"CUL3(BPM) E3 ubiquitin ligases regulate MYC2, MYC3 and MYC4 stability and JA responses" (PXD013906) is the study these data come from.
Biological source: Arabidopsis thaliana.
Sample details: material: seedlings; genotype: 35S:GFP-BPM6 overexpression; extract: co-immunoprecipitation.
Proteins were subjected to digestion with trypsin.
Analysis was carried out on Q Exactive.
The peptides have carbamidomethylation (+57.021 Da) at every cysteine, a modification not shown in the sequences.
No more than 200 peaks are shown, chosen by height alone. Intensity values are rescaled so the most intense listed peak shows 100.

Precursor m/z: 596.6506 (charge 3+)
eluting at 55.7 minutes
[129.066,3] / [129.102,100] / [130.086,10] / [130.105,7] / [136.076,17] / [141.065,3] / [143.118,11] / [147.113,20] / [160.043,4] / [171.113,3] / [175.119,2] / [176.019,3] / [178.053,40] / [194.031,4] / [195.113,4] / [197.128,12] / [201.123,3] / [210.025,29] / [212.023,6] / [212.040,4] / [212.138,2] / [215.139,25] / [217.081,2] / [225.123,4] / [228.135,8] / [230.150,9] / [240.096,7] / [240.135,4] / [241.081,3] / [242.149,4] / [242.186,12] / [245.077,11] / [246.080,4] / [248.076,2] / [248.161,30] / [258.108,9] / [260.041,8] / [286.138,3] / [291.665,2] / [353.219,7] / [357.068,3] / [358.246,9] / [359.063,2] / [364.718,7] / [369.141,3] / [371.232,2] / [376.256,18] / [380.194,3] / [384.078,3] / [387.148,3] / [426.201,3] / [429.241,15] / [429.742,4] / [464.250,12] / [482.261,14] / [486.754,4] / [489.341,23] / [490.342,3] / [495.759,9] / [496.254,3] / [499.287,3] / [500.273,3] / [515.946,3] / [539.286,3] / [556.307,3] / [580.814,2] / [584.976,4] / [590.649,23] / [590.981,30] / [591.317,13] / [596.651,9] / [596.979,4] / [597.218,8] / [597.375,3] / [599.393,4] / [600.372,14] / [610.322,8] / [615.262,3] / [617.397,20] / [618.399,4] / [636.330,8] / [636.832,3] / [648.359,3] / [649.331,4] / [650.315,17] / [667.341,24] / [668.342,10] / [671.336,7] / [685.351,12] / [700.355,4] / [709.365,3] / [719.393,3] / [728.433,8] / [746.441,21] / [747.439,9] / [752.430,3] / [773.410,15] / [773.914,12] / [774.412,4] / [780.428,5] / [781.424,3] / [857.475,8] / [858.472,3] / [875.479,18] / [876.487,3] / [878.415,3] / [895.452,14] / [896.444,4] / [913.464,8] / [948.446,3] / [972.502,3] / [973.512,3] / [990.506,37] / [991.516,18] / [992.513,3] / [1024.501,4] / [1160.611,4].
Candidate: ELKEQGLDEEQLKTK
P(correct): 0.99
Precursor mass error: -0.7 ppm; Share of listed intensity explained: 76%; Bond coverage: 13 of 14; Observed mass: 1786.930 Da
Peak identities: {"129.102": "y_1-H2O", "990.506": "y_8", "590.981": "precursor-NH3³⁺", "248.161": "y_2", "215.139": "a_2", "667.341": "b_6-H2O", "489.341": "y_4", "590.649": "precursor-H2O³⁺", "746.441": "y_6", "617.397": "y_5", "147.113": "y_1", "875.479": "y_7", "376.256": "y_3", "991.516": "y_8+i", "650.315": "b_11²⁺", "429.241": "y_7-H2O²⁺", "773.410": "y_13²⁺", "482.261": "b_4-H2O", "600.372": "y_5-NH3", "895.452": "b_8-H2O", "591.317": "precursor-NH3³⁺+i", "685.351": "b_6", "773.914": "y_13²⁺+i", "242.186": "int. LK", "245.077": "int. DE", "143.118": "int. GL-CO", "130.086": "y_1-NH3", "668.342": "b_6-H2O+i", "230.150": "y_2-H2O", "358.246": "y_3-H2O", "258.108": "int. EQ", "747.439": "y_6+i", "596.651": "precursor³⁺", "495.759": "y_8²⁺", "610.322": "b_5-H2O", "728.433": "y_6-H2O", "857.475": "y_7-H2O", "636.330": "y_11-NH3²⁺", "913.464": "b_8", "364.718": "y_6-H2O²⁺", "130.105": "y_1-H2O+i", "240.096": "int. EQ-H2O", "353.219": "b_3-H2O", "780.428": "b_7-H2O", "225.123": "b_2-H2O", "1160.611": "y_10", "896.444": "b_8-NH3", "700.355": "y_12-H2O²⁺", "242.149": "int. QL", "599.393": "y_5-H2O", "618.399": "y_5+i", "429.742": "y_7-H2O²⁺+i", "486.754": "y_8-H2O²⁺", "774.412": "y_13²⁺+2i", "1024.501": "b_9-H2O", "246.080": "int. DE+i", "515.946": "y_13³⁺", "858.472": "y_7-H2O+i", "636.832": "y_11-NH3²⁺+i", "499.287": "int. LKEQ", "286.138": "int. GLD", "709.365": "y_12²⁺", "876.487": "y_7+i", "500.273": "b_4", "992.513": "y_8+2i", "490.342": "y_4+i", "972.502": "y_8-H2O", "171.113": "int. GL", "973.512": "y_8-H2O+i", "580.814": "y_10²⁺", "371.232": "b_3", "217.081": "int. DE-CO"}